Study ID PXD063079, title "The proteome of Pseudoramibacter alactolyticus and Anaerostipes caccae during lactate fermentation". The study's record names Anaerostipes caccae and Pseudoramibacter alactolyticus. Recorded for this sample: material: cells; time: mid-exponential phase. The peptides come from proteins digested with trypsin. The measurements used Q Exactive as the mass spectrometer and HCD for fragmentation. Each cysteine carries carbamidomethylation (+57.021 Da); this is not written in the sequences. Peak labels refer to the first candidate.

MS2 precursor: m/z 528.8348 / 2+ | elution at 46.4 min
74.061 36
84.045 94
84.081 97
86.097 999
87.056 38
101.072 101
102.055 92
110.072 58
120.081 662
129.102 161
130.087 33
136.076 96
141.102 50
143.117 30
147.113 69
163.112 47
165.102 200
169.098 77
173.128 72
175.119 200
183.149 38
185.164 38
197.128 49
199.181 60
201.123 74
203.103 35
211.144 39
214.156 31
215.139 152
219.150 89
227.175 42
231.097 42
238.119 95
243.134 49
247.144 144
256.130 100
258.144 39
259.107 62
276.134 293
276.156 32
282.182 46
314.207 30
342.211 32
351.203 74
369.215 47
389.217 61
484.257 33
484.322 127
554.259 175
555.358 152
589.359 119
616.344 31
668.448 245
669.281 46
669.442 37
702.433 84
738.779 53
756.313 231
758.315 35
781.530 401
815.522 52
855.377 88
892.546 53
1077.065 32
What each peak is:
  175.119 y1
  484.322 y4
  555.358 y5
  668.448 y6
  781.530 y7
  276.134 b2
  389.217 b3
  259.107 b2-NH3
  141.102 AP-CO internal
  169.098 AP internal
  183.149 PI-CO internal
  199.181 LL-CO internal
  211.144 PI internal
  227.175 LL internal
  282.182 LAP internal
  84.045 immonium Q-NH3
  86.097 immonium L/I
  101.072 immonium Q
  120.081 immonium F
Rank 1: FQLLAPIVR (very high)
Elemental formula: C51H85N13O11
Calculated monoisotopic mass: 1055.6492 Da
Precursor mass error: +5.6 ppm
Matched intensity: 54%
Backbone bonds with an ion: 5 of 8
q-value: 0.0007
Measured neutral mass: 1055.655 Da
Order not fixed by the main ion series: F1-Q2, P6-V8
Probably co-isolated: VFIPASLVSDSYER/3 at m/z 528.28, with b2 247.144, y4 554.259, y5 669.281, y6 756.313, y7 855.377